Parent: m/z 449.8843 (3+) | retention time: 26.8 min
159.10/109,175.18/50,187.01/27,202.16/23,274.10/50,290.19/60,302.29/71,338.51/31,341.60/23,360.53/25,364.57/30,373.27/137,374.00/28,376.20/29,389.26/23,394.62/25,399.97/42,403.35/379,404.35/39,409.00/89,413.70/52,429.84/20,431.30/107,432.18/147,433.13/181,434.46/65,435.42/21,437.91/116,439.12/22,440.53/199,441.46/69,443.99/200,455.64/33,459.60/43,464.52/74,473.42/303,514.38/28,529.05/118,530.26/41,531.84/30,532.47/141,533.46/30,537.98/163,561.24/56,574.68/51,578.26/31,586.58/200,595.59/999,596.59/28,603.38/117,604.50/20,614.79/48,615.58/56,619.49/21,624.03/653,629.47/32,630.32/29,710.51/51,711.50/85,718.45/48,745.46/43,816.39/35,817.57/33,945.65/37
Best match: TGDEKVDAEIDR, probability 99%
Chemical formula: C54H90N16O24; Error: -0.2 ppm; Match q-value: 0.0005; Taxon: Butyrivibrio fibrisolvens; Order taken from the database: K5-V6
Explained peaks:
mz,ion
159.10,b2
175.18,y1
274.10,b3
290.19,y2
302.29,y5^2
373.27,b7^2
403.35,y3
404.35,y3 13C
409.00,b8^2
443.99,precursor-H2O^3
473.42,b9^2 or y8^2
529.05,y9-H2O^2
532.47,y4
533.46,y4 13C
537.98,y9^2
586.58,y10-H2O^2
595.59,y10^2
603.38,y5
604.50,y5 13C
624.03,y11^2
718.45,y6
745.46,b7
816.39,b8
945.65,y8

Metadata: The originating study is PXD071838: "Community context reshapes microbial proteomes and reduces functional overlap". Pellets sonicated, supernatant proteins enriched with StrataClean beads; SDS-PAGE lanes cut and in-gel digested (pairwise pellets: S-Trap plus basic pH RP fractionation). C18 nanoLC 100 min gradient, CID on LTQ Orbitrap, Orbitrap Velos Pro or Orbitrap Elite. Proteins were subjected to digestion with trypsin. Method used for fragmentation: CID. MS2 resolution: low (0.5 m/z tolerance).